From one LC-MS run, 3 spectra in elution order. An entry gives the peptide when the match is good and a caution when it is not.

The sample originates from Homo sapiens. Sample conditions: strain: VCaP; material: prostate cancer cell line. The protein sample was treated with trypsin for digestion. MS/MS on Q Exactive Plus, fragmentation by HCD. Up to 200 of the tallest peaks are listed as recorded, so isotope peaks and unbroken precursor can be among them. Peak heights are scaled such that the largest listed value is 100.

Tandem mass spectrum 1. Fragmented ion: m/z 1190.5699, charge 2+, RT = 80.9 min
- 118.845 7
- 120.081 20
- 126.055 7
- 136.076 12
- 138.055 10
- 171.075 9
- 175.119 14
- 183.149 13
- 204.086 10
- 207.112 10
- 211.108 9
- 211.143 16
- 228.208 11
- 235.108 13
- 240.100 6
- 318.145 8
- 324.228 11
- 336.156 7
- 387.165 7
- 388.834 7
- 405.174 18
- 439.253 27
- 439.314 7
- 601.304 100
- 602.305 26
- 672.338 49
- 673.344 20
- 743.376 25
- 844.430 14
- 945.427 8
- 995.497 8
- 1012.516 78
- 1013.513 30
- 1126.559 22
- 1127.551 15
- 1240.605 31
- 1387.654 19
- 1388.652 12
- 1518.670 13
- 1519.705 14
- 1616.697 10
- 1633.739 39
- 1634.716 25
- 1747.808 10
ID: AYTSPLIDMFNNPATAAPNSQR as its M+1 isotope
ID confidence: 0.25
Other contenders: AYTSPLIDMFN[Deamidated]NPATAAPNSQR (prob. 0.05)
Deamidation and a 13C precursor both add about 1 Da.
What each peak is for the leading candidate:
immonium F	120.081
immonium Y	136.076
y1	175.119
PL-CO internal	183.149
a2	207.112
PL internal	211.143
b2	235.108
b3-H2O	318.145
PLI internal	324.228
b3	336.156
b4-H2O	405.174
PLID internal	439.253
y5	601.304
y5 13C	602.305
y6	672.338
y6 13C	673.344
y7	743.376
y8	844.430
y10-NH3	995.497
y10	1012.516
y10 13C	1013.513
y11	1126.559
y12	1240.605
y13	1387.654
y13 13C	1388.652
y15-NH3	1616.697
y15	1633.739

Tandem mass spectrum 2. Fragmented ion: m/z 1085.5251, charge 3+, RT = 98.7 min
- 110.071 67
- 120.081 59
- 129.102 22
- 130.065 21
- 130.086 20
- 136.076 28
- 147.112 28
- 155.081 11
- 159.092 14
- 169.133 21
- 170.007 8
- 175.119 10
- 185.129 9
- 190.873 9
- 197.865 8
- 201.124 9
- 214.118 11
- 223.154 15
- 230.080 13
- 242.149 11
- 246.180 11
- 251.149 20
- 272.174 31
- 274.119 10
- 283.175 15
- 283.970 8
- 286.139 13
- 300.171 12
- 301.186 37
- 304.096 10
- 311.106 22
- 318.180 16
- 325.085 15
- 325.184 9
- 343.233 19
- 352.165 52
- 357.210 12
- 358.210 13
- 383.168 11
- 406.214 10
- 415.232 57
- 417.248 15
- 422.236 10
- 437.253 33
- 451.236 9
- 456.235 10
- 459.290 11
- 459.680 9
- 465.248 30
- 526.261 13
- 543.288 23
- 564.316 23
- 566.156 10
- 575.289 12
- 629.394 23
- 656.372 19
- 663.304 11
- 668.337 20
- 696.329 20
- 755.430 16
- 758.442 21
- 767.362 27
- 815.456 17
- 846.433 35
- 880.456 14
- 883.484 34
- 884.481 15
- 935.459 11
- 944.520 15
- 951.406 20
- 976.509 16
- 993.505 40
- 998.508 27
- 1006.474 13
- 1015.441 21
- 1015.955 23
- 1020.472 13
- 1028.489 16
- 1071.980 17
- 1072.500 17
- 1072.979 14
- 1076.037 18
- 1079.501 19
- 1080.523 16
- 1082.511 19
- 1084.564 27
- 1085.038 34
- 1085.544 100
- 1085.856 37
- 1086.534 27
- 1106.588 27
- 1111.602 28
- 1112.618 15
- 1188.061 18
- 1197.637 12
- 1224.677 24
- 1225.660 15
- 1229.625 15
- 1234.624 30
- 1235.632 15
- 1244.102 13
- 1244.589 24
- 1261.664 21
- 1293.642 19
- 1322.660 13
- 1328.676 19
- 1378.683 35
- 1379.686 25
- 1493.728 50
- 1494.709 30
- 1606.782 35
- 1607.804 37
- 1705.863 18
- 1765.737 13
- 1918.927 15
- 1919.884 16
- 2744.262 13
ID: LDGVSSHALSDSSTEFMHQIIDQVLQGGPGK as its M+1 isotope
ID confidence: 0.85
Other contenders: LDGVSSHALSDSSTEFMHQ[Deamidated]IIDQVLQGGPGK (prob. 0.05)
Deamidation and a 13C precursor both add about 1 Da.
Chemical formula: C139H221N39O49S
Theoretical neutral mass: 3252.5721 Da
Intensity explained: 30%
Residues whose order the peaks leave open: L1-G3, V4-H7, S10-D11, S12-H18, P29-G30
What each peak is for the leading candidate:
immonium H	110.071
immonium F	120.081
y1-H2O	129.102
y1-NH3	130.086
y1	147.112
a2	201.124
y3-H2O	283.175
b3	286.139
y3	301.186
y4	358.210
y5	415.232
y6-NH3	526.261
y6	543.288
y7	656.372
a7	668.337
b7	696.329
y8	755.430
b8	767.362
b9	880.456
y9	883.484
y9 13C	884.481
b18++	951.406
y10	998.508
b19++	1015.441
b20++	1071.980
p-NH3+++	1079.501
b11	1082.511
y11	1111.602
y12	1224.677
y23++	1244.102

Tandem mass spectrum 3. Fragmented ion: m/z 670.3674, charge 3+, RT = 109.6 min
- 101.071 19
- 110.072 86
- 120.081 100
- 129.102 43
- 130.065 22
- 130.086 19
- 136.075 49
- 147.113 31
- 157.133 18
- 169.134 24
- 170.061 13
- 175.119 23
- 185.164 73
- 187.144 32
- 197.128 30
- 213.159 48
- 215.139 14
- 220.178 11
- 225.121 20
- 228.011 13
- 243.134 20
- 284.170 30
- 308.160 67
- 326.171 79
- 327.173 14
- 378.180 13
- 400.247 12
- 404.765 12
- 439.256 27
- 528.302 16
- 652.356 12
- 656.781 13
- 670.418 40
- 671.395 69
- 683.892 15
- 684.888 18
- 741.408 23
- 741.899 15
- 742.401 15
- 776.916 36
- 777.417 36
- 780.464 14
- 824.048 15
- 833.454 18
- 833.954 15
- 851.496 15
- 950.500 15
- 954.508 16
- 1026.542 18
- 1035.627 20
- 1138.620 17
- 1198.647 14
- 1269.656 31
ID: [Formyl]-LTTLADLFRPPIDLMHK
ID confidence: 0.85
Chemical formula: C92H149N23O25S
Theoretical neutral mass: 2008.0816 Da
Intensity explained: 46%
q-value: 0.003
Residues whose order the peaks leave open: L1-T2, D6-R9, P10-I12, L14-M15
What each peak is:
immonium H	110.072
immonium F	120.081
y1-H2O	129.102
y1-NH3	130.086
y1	147.113
a2	215.139
b2-H2O	225.121
b2	243.134
y2	284.170
b3-H2O	326.171
b3-H2O 13C	327.173
b4-H2O	439.256
b5	528.302
b12++	683.892
b13++	741.408
y13++	776.916
y13++ 13C	777.417
y14++	833.454
y14++ 13C	833.954
y8	950.500
b10-H2O	1138.620